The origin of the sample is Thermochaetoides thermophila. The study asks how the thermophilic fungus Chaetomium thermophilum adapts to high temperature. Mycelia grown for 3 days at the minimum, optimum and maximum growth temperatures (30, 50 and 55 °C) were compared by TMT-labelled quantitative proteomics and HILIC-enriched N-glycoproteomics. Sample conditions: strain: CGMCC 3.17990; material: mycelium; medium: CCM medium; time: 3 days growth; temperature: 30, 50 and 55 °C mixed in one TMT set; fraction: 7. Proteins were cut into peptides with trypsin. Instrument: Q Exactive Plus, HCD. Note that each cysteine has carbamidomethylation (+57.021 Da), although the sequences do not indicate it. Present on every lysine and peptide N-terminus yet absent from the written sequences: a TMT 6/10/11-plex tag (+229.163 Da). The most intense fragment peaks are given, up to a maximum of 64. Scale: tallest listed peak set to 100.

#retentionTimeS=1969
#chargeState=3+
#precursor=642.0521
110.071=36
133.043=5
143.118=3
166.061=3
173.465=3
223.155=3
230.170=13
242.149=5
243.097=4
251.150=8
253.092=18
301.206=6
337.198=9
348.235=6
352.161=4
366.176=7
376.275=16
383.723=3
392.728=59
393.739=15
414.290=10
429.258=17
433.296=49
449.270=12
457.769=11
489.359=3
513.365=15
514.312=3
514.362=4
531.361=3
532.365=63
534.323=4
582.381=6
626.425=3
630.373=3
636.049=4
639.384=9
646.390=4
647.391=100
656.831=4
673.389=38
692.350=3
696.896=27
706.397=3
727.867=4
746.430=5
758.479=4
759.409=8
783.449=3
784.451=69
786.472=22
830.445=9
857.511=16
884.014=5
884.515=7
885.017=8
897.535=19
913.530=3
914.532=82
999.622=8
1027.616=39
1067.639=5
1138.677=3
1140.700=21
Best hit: ALVCIAGIIHDVGK (confidence 99%)
Monoisotopic mass: 1923.1381 Da; Bonds covered: 13 of 13; Protein: Acyl-CoA desaturase (CTHT_0029500, G0S862); Position in protein: 369-382; Protein's organism: Chaetomium thermophilum; Neutral mass: 1923.134 Da; Order not fixed by the main ion series: none
Peak labels:
- 110.071: Imm-H
- 133.043: Imm-C(cam)
- 223.155: int(IH-CO)
- 230.170: whole tag
- 242.149: int(IAG)
- 251.150: int(IH)
- 253.092: int(HD)
- 301.206: b1
- 352.161: int(HDV)
- 366.176: int(IHD)
- 376.275: y1
- 383.723: y5-H2O^2+
- 392.728: y5^2+
- 414.290: b2
- 433.296: y2
- 449.270: y6^2+
- 532.365: y3
- 534.323: y8^2+
- 636.049: precursor-H2O^3+
- 639.384: b10^2+
- 647.391: y4
- 673.389: b4
- 696.896: b11^2+
- 706.397: y11^2+
- 746.430: b12^2+
- 758.479: a5
- 784.451: y5
- 786.472: b5
- 857.511: b6
- 897.535: y6
- 914.532: b7
- 999.622: a8
- 1027.616: b8
- 1067.639: y8
- 1138.677: y9
- 1140.700: b9